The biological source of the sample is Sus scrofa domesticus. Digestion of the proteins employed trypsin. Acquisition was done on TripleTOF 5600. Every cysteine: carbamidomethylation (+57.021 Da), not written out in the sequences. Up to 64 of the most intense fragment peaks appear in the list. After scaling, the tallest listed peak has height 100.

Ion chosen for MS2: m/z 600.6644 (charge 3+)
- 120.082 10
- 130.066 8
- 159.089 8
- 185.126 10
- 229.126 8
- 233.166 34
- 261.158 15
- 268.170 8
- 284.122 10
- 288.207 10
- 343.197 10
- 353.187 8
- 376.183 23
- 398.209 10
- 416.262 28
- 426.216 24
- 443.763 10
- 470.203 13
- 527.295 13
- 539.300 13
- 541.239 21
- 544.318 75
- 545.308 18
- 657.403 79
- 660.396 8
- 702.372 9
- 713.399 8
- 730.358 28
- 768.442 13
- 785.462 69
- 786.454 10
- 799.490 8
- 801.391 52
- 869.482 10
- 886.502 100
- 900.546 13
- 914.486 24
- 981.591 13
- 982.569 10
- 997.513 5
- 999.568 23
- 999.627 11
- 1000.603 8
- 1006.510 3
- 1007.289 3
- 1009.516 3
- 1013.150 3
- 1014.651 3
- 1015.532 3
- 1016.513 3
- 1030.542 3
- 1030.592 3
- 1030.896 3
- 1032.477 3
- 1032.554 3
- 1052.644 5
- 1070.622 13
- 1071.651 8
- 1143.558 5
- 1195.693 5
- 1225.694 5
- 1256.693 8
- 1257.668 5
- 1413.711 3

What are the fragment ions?
y2 +LR at 288.207, y3 +Q at 416.262, y4 +Q at 544.318, y5 +L at 657.403, y6 +Q at 785.462, y7 +T at 886.502, y7++ at 443.763, y9 +AL at 1070.622, y10 +W at 1256.693, b2 +FL at 261.158, b3 +D at 376.183, b6 +PAW at 730.358, b7 +A at 801.391, b8 +L at 914.486, b9 +T at 1015.532, y4-NH3 at 527.295, y6-NH3 at 768.442, y7-NH3 at 869.482, y8-H2O at 981.591, y8-NH3 at 982.569, b9-H2O at 997.513, a2 at 233.166, int(AL) at 185.126, int(DPA) at 284.122, int(LTQ) at 343.197, int(PAWA) at 426.216, int(DPAW) at 470.203, int(PAWAL) at 539.300, F immonium at 120.082, W immonium at 159.089

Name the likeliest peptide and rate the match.
FLDPAWALTQLQQLR 99%

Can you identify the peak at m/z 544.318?
m/z 544.318 is labelled y4, which refers to the last 4 residues (QQLR), charge 1+.

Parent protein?
Epididymis-specific alpha-mannosidase (MAN2B2, Q28949), residues 388 to 402 (other genes whose proteins hold it: 3).